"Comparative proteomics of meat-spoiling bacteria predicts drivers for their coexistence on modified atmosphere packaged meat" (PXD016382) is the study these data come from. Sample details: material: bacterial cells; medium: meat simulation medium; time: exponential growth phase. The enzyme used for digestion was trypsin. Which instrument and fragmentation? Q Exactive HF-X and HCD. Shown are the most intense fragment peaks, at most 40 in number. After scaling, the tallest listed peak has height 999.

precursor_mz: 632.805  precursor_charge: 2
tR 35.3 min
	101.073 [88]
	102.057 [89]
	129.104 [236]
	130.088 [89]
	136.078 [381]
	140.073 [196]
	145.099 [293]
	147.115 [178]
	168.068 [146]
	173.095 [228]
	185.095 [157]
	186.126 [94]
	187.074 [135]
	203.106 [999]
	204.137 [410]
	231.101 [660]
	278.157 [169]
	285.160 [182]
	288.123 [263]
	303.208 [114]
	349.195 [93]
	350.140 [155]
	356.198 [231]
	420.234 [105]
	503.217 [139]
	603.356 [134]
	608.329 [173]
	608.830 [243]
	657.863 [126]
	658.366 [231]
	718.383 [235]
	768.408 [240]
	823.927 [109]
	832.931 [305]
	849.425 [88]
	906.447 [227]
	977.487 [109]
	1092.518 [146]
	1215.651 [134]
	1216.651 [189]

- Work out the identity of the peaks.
  a2 (145.099) | b3 (288.123) | y6 (718.383) | b2 (173.095) | y8 (906.447) | y10 (1092.518) | y5 (603.356) | y9 (977.487) | imm(E) (102.057) | y7 (849.425)

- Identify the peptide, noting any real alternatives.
  * TADAGMN[+0.9840]SEVIR | 99%

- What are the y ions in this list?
  y5, y6, y7, y8, y9 and y10.